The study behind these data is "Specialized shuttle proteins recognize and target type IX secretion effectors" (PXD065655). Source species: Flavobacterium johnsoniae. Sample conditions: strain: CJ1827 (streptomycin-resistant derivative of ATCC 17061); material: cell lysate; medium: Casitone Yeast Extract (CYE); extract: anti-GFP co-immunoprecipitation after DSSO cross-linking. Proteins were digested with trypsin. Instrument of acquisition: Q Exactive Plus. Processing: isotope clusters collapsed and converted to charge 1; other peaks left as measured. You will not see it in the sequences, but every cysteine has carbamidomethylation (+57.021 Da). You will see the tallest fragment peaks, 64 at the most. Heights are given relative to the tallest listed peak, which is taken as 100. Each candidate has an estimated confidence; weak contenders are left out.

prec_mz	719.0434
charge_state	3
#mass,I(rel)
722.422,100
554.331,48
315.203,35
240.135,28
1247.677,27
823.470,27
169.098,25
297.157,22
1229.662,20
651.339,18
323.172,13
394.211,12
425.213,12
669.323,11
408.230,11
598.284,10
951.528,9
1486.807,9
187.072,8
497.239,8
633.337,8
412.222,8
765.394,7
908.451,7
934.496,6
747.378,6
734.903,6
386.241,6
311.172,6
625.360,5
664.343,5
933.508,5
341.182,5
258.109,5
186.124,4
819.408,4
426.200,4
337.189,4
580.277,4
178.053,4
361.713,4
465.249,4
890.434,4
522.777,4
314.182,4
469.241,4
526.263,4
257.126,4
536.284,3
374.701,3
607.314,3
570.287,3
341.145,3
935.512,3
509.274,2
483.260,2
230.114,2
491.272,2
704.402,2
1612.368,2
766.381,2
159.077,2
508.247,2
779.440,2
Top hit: GEAPAATAPAAPAQQTPAPAAPAK, probability 99%
Precursor error: +0.7 ppm
Explained intensity: 79%
Bonds covered: 14 of 23
Protein match: Protein-export membrane protein SecG (SAMN05444388_10151, A0A1M5FQF8)
Organism: Flavobacterium johnsoniae
Observed mass: 2154.108 Da
Fragment matches:
m/z 315.203: y3
m/z 386.241: y4
m/z 554.331: y6
m/z 722.422: y8
m/z 361.713: y8(2+)
m/z 823.470: y9
m/z 951.528: y10
m/z 1247.677: y13
m/z 1486.807: y16
m/z 187.072: b2
m/z 258.109: b3
m/z 426.200: b5
m/z 497.239: b6
m/z 598.284: b7
m/z 669.323: b8
m/z 766.381: b9
m/z 908.451: b11
m/z 934.496: y10-17
m/z 1229.662: y13-18
m/z 734.903: y16-18(2+)
m/z 580.277: b7-18
m/z 819.408: b10-18
m/z 890.434: b11-18
m/z 159.077: a2
m/z 230.114: a3
m/z 469.241: a6
m/z 570.287: a7
m/z 169.098: internal-AP
m/z 240.135: internal-APA
m/z 257.126: internal-QQ
m/z 297.157: internal-PAQ
m/z 311.172: internal-APAA
m/z 337.189: internal-PAAP
m/z 341.182: internal-PAAT
m/z 412.222: internal-PAATA
m/z 425.213: internal-PAQQ
m/z 509.274: internal-PAATAP
m/z 526.263: internal-PAQQT
m/z 536.284: internal-PAAPAQ